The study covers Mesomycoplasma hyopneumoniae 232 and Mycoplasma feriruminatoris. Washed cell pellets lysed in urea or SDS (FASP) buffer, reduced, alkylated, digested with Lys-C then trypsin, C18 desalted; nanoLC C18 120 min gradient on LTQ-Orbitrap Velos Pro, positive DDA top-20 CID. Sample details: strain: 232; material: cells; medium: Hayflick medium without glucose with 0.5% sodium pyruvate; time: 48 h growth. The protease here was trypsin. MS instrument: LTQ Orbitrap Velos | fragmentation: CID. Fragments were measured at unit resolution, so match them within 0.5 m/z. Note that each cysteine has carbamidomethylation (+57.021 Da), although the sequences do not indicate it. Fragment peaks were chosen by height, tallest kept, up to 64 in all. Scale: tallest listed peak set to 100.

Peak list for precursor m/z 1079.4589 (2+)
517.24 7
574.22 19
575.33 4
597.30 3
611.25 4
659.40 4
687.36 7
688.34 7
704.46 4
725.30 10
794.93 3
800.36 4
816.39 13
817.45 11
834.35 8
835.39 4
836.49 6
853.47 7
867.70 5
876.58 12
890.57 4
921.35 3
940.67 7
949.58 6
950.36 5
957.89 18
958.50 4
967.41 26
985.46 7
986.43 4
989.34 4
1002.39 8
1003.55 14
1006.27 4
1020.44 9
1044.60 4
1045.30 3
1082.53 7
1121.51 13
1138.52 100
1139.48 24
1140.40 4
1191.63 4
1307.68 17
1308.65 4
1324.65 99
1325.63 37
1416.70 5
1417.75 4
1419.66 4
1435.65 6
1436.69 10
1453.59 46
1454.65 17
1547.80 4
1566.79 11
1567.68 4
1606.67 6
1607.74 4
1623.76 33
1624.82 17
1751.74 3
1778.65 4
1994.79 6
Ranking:
#1 ENYQGLEWGNNQNDDYAK	0.99
Mods: none
Molecular formula: C92H128N26O35
Monoisotopic mass: 2156.9035 Da
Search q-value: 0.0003
Protein: Uncharacterized protein (mhp478, Q600H7)
Position in protein: 185-202
Organism: Mesomycoplasma hyopneumoniae
Precursor neutral mass: 2156.903 Da
Annotated peaks: b4-H2O at 517.24, b5-H2O at 574.22, y5 at 611.25, b6-H2O at 687.36, b6-NH3 at 688.34, y6 at 725.30, b7-H2O at 816.39, b7 at 834.35, y7-NH3 at 836.49, y7 at 853.47, y15++ at 876.58, y16++ at 957.89, y8 at 967.41, b8-H2O at 1002.39, b8-NH3 at 1003.55, b8 at 1020.44, y10-NH3 at 1121.51, y10 at 1138.52, y10 isotope at 1139.48, b10 at 1191.63, y11 at 1324.65, y11 isotope at 1325.63, b12-NH3 at 1416.70, b12-NH3 isotope at 1417.75, y12-H2O at 1435.65, y12 at 1453.59, y12 isotope at 1454.65, b13 at 1547.80, y13 at 1566.79, y13 isotope at 1567.68, y14-NH3 at 1606.67, y14-NH3 isotope at 1607.74, y14 at 1623.76, y14 isotope at 1624.82, y15 at 1751.74, b17-NH3 at 1994.79